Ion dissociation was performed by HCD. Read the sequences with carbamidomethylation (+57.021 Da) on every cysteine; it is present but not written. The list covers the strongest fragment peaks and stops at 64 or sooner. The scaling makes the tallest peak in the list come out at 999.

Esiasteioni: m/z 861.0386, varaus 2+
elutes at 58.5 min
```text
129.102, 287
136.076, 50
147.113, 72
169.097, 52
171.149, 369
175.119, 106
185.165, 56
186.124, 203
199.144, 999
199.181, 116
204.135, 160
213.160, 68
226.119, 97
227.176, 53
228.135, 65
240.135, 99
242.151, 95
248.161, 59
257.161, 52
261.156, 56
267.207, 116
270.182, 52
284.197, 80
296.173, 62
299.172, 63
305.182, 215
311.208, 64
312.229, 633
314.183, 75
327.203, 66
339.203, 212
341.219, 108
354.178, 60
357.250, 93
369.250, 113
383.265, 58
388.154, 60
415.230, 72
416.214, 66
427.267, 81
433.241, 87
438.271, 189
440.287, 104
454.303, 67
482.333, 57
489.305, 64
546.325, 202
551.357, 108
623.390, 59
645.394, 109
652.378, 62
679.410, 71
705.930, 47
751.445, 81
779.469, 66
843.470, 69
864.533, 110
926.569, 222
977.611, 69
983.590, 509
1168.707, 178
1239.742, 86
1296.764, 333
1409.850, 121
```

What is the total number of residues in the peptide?
Length: 18 residues.

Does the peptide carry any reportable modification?
No, nothing to report.

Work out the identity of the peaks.
- y2, 204.135
- y3, 305.182
- y4, 433.241
- y5, 546.325
- y6, 645.394
- y10, 983.590
- y12, 1168.707
- y13, 1239.742
- y14, 1296.764
- y15, 1409.850
- b2, 199.144
- b3, 312.229
- b5, 482.333
- b11, 977.611
- y2-H2O, 186.124
- y4-H2O, 415.230
- y4-NH3, 416.214
- a2, 171.149
- int(PA), 169.097
- int(VI-CO), 185.165
- int(II-CO), 199.181
- int(VI), 213.160
- int(II), 227.176
- int(PAA), 240.135
- int(LQ), 242.151
- int(AGK), 257.161
- int(AVV), 270.182
- int(IIG), 284.197
- int(IGAG), 299.172
- int(GAGK), 314.183
- int(PAAV), 339.203
- int(VLQ), 341.219
- int(VIIG), 383.265
- int(PAAVV), 438.271
- int(VVLQ), 440.287
- int(PAAVVL), 551.357

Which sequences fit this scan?
VVIIGAGKPAAVVLQTKG - near certain

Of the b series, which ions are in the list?
b2, b3, b5 and b11.

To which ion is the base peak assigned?
m/z 199.144 corresponds to b2, i.e. the first 2 residues (VV), charge 1+.

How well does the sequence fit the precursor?
The computed m/z is 861.0378; the error is therefore +0.9 ppm.